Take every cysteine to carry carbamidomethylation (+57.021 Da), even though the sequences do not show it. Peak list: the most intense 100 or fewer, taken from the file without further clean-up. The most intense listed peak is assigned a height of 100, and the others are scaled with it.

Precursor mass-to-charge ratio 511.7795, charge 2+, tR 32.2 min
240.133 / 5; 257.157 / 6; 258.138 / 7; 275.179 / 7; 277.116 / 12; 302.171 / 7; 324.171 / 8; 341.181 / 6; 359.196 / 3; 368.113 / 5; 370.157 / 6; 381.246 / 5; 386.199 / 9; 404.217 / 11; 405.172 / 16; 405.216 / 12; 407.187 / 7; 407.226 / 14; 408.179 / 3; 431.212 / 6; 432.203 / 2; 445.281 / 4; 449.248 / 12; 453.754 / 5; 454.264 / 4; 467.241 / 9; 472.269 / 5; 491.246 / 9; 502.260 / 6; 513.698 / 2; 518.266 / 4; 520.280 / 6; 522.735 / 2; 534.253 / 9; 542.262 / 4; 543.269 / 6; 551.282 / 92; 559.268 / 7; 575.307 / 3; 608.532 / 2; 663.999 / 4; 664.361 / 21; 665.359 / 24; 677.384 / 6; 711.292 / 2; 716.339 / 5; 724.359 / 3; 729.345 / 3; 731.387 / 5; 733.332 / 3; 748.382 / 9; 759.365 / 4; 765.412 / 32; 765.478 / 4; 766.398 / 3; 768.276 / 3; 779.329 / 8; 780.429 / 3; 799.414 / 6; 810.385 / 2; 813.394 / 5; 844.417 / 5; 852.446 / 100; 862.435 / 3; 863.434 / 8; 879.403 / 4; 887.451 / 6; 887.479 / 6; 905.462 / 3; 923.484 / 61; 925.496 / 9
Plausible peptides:
1) VASTIFEQK (very high)
Formula: C46H75N11O15
Calculated monoisotopic mass: 1021.5444 Da
Explained intensity: 57%
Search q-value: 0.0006
Precursor neutral mass: 1021.544 Da
Order taken from the database: Q8-K9
Matched peaks: y3 = 404.217, y4 = 551.282, y5 = 664.361, y6 = 765.412, y7 = 852.446, y8 = 923.484, b4 = 359.196, b5 = 472.269, b7 = 748.382, y3-H2O = 386.199, y4-NH3 = 534.253, y5-NH3(2+) = 324.171, y8-H2O = 905.462, b3-H2O = 240.133, b4-H2O = 341.181, b5-H2O = 454.264, internal-FE = 277.116, internal-STI = 302.171, internal-TIFE = 491.246

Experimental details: This sample is of Flavobacterium johnsoniae origin. The peptides result from digestion with trypsin. Instrument = timsTOF Pro.